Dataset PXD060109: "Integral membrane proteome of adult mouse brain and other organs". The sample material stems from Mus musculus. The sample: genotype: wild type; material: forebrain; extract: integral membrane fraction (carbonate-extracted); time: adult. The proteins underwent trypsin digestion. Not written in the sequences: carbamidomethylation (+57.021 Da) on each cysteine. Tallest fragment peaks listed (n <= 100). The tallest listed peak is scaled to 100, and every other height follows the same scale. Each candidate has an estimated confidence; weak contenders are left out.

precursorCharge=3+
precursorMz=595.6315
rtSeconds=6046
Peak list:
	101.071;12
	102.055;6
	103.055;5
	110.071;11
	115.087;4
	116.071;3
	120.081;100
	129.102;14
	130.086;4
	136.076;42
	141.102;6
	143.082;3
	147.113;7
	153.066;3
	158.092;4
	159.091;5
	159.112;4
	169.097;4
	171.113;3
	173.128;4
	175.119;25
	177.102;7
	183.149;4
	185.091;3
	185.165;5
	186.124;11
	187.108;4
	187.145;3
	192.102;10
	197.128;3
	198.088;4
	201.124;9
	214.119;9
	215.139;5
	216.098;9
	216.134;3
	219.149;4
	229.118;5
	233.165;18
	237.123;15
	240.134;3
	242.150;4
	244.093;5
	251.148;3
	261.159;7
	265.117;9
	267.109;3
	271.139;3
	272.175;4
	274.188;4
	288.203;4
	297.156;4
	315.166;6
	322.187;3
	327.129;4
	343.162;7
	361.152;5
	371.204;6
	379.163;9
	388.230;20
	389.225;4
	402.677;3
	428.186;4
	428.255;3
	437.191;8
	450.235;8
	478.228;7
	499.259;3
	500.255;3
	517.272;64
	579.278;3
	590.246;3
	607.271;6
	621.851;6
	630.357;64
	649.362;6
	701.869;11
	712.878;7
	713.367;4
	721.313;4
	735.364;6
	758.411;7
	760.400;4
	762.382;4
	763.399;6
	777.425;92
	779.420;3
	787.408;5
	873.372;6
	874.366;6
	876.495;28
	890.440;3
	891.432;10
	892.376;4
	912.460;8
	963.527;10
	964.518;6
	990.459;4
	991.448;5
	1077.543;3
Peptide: YTNVENTSVFLENVR (confident)
Modified residues: none
Monoisotopic mass: 1783.8741 Da
Matched intensity: 68%
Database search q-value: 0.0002
Source protein: Calcium uptake protein 3, mitochondrial (Micu3, Q9CTY5)
Position in protein: 391-405
Species: Mus musculus
Neutral mass: 1783.873 Da
Interpreted peaks: y1 = 175.119; y2 = 274.188; y3 = 388.230; y4 = 517.272; y5 = 630.357; y6 = 777.425; y7 = 876.495; y8 = 963.527; b2 = 265.117; b3 = 379.163; b4 = 478.228; b5 = 607.271; b6 = 721.313; y1-NH3 = 158.092; y3-NH3 = 371.204; y4-H2O = 499.259; y6-NH3 = 760.400; b3-H2O = 361.152; b5-NH3 = 590.246; b8-NH3 = 892.376; b9-H2O = 990.459; a2 = 237.123; a4 = 450.235; a5 = 579.278; SV-CO internal = 159.112; SV-H2O internal = 169.097; NV-CO internal = 186.124; SV internal = 187.108; TN-H2O internal = 198.088; VE-CO internal = 201.124; NV internal = 214.119; TN internal = 216.098; VE internal = 229.118; FL-CO internal = 233.165; EN internal = 244.093; FL internal = 261.159; TNV-H2O internal = 297.156; TNV internal = 315.166; NVE internal = 343.162; imm(E) = 102.055; imm(F) = 120.081; imm(Y) = 136.076